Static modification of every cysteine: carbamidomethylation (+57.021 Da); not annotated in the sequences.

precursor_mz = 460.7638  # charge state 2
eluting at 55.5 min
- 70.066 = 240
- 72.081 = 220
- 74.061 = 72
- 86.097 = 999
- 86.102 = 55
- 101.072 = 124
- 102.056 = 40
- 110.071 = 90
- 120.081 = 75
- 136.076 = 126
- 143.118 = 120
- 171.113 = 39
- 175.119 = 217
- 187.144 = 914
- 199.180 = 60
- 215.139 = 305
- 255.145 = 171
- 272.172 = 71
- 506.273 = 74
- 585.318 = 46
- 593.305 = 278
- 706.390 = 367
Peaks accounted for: 70.07 [imm(P)] | 74.06 [a1] | 86.10 [imm(L/I)] | 120.08 [imm(F)] | 175.12 [y1] | 187.14 [a2] | 215.14 [b2] | 255.15 [y2-NH3] | 272.17 [y2] | 506.27 [y4] | 593.31 [y5] | 706.39 [y6]
Sequence: TLLSSFPR (confident, 99%)
Formula: C42H69N11O12
Theoretical neutral mass: 919.5127 Da
Bond coverage: 5 of 7
Observed mass: 919.513 Da
Residues whose order the peaks leave open: T1-L2, S5-F6

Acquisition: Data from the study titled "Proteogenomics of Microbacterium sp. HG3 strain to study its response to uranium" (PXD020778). Source species: Microbacterium sp. Recorded for this sample: strain: HG3. Cleavage enzyme: trypsin. The experiment used Q Exactive HF as its mass spectrometer.